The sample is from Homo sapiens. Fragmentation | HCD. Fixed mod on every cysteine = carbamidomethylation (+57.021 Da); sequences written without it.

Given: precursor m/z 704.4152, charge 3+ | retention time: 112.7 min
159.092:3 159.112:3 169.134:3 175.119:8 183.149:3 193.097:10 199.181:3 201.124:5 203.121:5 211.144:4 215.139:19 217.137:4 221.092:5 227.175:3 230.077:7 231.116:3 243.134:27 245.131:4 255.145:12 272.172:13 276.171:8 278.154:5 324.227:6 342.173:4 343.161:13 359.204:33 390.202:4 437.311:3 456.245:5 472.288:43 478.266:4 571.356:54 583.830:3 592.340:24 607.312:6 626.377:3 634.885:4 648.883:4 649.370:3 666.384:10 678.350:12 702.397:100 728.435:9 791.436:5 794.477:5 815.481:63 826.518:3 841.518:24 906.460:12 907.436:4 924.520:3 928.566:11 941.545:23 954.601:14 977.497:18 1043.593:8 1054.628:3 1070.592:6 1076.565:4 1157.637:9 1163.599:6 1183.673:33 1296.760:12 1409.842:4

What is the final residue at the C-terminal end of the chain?
Arginine, R.

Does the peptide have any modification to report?
No, nothing to report.

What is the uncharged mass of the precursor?
2110.224 Da, the result of (m/z minus 1.00728) times 3.

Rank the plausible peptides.
LEFKPLLLNDLLMVLSPR
Probability: 99%
Runners-up: none in contention

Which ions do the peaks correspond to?
y1 = 175.119, internal PL-CO = 183.149, internal LL-CO = 199.181, internal LS = 201.124, internal MV-CO = 203.121, internal PL = 211.144, a2 = 215.139, internal LM-CO = 217.137, internal LL = 227.175, internal ND = 230.077, internal MV = 231.116, b2 = 243.134, internal LM = 245.131, y2-NH3 = 255.145, y2 = 272.172, internal FK = 276.171, internal PLL = 324.227, y3-NH3 = 342.173, internal LND = 343.161, y3 = 359.204, b3 = 390.202, internal PLLL = 437.311, internal LLND = 456.245, y4 = 472.288, y5 = 571.356, b10-NH3++ = 583.830, b10++ = 592.340, b11++ = 648.883, internal PLLLND = 666.384, y6 = 702.397, b6 = 728.435, y7 = 815.481, b7 = 841.518, y8 = 928.566, b8 = 954.601, y9 = 1043.593, y10 = 1157.637, b10 = 1183.673, b11 = 1296.760, b12 = 1409.842